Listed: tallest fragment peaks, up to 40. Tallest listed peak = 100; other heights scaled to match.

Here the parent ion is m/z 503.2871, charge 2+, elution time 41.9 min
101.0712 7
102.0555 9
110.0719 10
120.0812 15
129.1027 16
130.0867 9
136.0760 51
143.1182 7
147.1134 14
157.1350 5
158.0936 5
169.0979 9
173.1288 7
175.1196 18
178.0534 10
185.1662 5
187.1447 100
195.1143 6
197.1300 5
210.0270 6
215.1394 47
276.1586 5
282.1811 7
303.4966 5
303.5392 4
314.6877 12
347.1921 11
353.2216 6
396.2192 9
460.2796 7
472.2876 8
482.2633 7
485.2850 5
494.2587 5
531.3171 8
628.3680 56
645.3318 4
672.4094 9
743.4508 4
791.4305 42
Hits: {"TLYPAIAEK": 0.99}
Modifications: none
Molecular formula: C47H76N10O14
Theoretical neutral mass: 1004.5542 Da
Intensity explained: 75%
Bond coverage: 7 of 8
Fragment assignments:
147.1134 y(1)
276.1586 y(2)
347.1921 y(3)
460.2796 y(4)
531.3171 y(5)
628.3680 y(6)
314.6877 y(6)++
791.4305 y(7)
396.2192 y(7)++
215.1394 b(2)
129.1027 y(1)-H2O
130.0867 y(1)-NH3
197.1300 b(2)-H2O
187.1447 a(2)
169.0979 PA internal
282.1811 PAI internal
353.2216 PAIA internal
482.2633 PAIAE internal
102.0555 Imm-E
136.0760 Imm-Y

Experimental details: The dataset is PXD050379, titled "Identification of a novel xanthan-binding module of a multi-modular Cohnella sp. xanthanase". The biological source of the sample is Cohnella sp. Proteins were proteolysed with trypsin. Acquisition: HCD on Q Exactive HF.